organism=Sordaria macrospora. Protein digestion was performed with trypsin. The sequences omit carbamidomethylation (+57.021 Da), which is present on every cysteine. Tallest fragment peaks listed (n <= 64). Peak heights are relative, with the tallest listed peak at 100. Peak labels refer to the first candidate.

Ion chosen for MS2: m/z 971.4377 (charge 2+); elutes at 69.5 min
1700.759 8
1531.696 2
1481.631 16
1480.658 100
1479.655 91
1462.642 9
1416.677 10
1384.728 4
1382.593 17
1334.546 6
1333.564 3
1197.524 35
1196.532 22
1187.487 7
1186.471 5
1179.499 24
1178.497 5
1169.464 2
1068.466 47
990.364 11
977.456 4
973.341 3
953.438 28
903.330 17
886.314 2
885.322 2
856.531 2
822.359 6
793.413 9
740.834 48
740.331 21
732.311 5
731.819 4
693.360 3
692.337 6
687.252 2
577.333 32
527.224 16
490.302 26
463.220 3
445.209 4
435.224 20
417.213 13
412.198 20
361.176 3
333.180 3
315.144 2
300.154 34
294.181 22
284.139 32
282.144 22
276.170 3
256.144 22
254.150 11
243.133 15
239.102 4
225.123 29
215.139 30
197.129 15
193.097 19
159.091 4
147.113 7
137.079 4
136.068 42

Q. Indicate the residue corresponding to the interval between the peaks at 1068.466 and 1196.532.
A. The observed gap, 128.066, agrees with the residue mass of glutamine (Q), 128.059.

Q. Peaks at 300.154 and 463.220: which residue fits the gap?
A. The two peaks differ by 163.066; this matches tyrosine (Y), residue mass 163.063.

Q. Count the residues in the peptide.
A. Its length is 16 residues.

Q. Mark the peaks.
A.
m/z 147.11: y1+
m/z 159.09: imm W
m/z 197.13: int. PV
m/z 215.14: a2+
m/z 225.12: b2-H2O+
m/z 243.13: b2+
m/z 256.14: int. PW-CO
m/z 276.17: y2-H2O+
m/z 282.14: b3-H2O+
m/z 284.14: int. PW
m/z 294.18: y2+
m/z 300.15: b3+
m/z 315.14: int. WQ
m/z 412.20: int. PWQ
m/z 435.22: a4+
m/z 445.21: b4-H2O+
m/z 463.22: b4+
m/z 490.30: y4+
m/z 527.22: int. PWQD
m/z 577.33: y5+
m/z 687.25: int. PWQDC
m/z 731.82: y12-NH3++
m/z 740.33: y12++
m/z 793.41: y7+
m/z 953.44: y8+
m/z 1068.47: y9+
m/z 1179.50: y10-NH3+
m/z 1196.53: y10+
m/z 1382.59: y11+
m/z 1462.64: y12-NH3+
m/z 1479.66: y12+
m/z 1480.66: y12+ M+1

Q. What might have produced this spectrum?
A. EIGYPWQDCTDSPVFK
Conf.: high
Next best: none in contention

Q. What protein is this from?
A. Threonine dehydratase (SMACR_07383, A0A8S8ZL54), residues 605 to 620.

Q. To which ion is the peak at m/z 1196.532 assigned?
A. The ion y10+ gives the peak at m/z 1196.532; it corresponds to the last 10 residues (QDCTDSPVFK), charge 1+.

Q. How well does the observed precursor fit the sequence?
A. The calculated m/z equals 971.4380; accordingly, the error equals -0.3 ppm.

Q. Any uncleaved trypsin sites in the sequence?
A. None were missed.